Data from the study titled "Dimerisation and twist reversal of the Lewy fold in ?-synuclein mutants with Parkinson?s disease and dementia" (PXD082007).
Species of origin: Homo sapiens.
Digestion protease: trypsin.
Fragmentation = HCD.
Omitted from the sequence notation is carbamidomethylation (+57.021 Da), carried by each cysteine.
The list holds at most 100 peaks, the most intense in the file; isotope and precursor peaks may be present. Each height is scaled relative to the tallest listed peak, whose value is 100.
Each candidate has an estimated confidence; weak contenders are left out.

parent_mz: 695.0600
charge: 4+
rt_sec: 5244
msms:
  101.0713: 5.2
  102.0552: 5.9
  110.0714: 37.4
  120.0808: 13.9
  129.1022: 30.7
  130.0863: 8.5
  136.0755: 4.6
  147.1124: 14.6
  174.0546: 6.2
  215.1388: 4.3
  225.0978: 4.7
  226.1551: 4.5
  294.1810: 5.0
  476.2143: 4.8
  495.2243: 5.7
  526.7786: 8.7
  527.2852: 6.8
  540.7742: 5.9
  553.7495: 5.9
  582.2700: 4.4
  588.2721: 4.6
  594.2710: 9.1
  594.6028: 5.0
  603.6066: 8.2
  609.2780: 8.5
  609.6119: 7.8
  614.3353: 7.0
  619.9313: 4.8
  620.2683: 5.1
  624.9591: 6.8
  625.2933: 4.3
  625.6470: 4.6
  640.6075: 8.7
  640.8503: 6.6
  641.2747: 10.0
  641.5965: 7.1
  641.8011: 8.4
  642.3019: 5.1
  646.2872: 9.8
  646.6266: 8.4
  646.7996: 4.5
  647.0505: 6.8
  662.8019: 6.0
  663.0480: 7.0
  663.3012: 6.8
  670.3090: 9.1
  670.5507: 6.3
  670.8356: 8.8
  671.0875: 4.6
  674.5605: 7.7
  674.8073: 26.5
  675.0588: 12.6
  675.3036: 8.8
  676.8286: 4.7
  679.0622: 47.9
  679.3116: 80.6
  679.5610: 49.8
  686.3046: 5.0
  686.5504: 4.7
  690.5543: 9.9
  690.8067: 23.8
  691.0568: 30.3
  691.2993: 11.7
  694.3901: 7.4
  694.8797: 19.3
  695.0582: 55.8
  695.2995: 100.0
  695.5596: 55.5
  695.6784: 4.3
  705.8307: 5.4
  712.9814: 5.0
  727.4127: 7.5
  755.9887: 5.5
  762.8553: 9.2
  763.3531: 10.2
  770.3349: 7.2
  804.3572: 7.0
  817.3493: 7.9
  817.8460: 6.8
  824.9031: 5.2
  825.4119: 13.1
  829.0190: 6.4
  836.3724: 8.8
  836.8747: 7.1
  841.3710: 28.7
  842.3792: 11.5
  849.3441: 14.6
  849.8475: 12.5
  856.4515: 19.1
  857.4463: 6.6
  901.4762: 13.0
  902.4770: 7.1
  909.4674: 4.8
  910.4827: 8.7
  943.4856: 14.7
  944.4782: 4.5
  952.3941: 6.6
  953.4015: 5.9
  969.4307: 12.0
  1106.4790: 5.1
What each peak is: 147.1124 y1, 294.1810 y2, 770.3349 y5, 841.3710 y6, 969.4307 y7, 1106.4790 y8, 553.7495 y8++, 849.3441 y13++, 641.2747 y15+++, 662.8019 y21++++, 614.3353 b5, 727.4127 b6, 856.4515 b7, 943.4856 b8, 540.7742 b9++, 641.8011 b11++, 705.8307 b12++, 762.8553 b13++, 836.3724 b14++, 603.6066 b15+++, 646.2872 b16+++, 712.9814 b18+++, 755.9887 b19+++, 129.1022 y1-H2O, 130.0863 y1-NH3, 495.2243 y3-NH3, 952.3941 y7-NH3, 476.2143 y7-H2O++, 817.3493 y13-CH4SO++, 102.0552 a1, 215.1388 a2, 679.0622 precursor-CH4SO++++, 690.5543 precursor-H2O++++, 690.8067 precursor-NH3++++, 695.0582 precursor++++, 101.0713 immonium Q, 110.0714 immonium H, 120.0808 immonium F, 642.3019 b11++ M+1, 646.6266 b16+++ M+1, 663.0480 y21++++ M+1, 663.3012 y21++++ M+2, 679.3116 precursor-CH4SO++++ M+1, 679.5610 precursor-CH4SO++++ M+2, 691.0568 precursor-NH3++++ M+1, 763.3531 b13++ M+1, 817.8460 y13-CH4SO++ M+1, 836.8747 b14++ M+1, 842.3792 y6 M+1, 849.8475 y13++ M+1, 953.4015 y7-NH3 M+1
First choice: EIRSQLESHSDQNM[+15.9949]HQAEEW[+31.9898]FK
Assignment confidence: 0.90
Runners-up: none
Modified residues: oxidation on M14 and dioxidation on W20
Elemental formula: C116H173N35O43S
Calculated mass: 2776.2147 Da
Precursor error: -1.4 ppm
Backbone bonds with an ion: 17 of 21
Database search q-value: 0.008
Taxon: Homo sapiens
Order not shown by the fragments: I2-Q5, S10-D11